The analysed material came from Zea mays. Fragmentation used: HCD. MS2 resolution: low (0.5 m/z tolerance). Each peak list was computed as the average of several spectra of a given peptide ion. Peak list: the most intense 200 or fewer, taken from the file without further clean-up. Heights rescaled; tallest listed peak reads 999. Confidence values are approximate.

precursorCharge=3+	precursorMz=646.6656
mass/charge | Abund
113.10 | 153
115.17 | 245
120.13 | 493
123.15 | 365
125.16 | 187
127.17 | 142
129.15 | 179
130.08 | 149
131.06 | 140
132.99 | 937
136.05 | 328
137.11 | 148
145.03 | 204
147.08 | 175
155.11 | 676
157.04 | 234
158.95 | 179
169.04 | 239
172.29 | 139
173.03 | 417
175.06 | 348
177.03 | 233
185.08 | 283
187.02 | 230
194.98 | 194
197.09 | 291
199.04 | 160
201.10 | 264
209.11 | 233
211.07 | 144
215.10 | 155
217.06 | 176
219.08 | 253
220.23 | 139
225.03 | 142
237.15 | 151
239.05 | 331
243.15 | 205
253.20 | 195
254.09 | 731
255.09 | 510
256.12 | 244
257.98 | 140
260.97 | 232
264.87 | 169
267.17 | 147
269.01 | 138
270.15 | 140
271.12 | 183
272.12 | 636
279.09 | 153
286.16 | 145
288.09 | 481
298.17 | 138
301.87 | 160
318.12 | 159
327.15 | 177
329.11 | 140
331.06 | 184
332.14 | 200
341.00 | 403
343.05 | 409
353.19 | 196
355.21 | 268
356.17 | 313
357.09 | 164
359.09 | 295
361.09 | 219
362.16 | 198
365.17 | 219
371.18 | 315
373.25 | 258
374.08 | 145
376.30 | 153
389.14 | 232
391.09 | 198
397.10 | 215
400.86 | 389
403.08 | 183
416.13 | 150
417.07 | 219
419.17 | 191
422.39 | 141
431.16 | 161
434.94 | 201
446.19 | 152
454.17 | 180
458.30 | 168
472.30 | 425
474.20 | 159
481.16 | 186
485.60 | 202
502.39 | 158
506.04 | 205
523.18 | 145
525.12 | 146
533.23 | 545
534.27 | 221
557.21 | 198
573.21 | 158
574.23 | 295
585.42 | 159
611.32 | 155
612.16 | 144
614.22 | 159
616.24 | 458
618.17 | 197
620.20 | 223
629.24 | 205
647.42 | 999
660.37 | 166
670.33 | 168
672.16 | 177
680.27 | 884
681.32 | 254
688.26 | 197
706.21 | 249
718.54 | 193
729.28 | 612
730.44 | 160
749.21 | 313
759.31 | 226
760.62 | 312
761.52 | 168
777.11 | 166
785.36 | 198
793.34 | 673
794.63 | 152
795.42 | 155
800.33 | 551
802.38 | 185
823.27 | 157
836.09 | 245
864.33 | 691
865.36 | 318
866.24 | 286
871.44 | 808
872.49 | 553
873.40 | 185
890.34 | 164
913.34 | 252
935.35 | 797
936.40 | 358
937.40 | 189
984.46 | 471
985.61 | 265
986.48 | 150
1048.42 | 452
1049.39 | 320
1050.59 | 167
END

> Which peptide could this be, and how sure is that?
ATVFATDAILAALM(+15.99)C(+57.02)TPR
Chance of being right: 99%

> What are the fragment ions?
680.27 -> y5, 935.35 -> y8, 254.09 -> y2-H2O or b3-H2O, 864.33 -> y7, 793.34 -> y6, 272.12 -> y2 or b3, 533.23 -> y4, 120.13 -> immonium F, 1048.42 -> y9, 173.03 -> b2, 936.40 -> y8 isotope, 175.06 -> y1, 1049.39 -> y9 isotope, 865.36 -> y7 isotope, 760.62 -> y14++, 355.21 -> y3-H2O, 373.25 -> y3, 681.32 -> y5 isotope, 706.21 -> b7, 157.04 -> y1-H2O, 759.31 -> b8-H2O, 534.27 -> y4 isotope, 145.03 -> a2, 688.26 -> b7-H2O, 419.17 -> b4, 890.34 -> b9, 573.21 -> b6-H2O or b12++, 502.39 -> b10++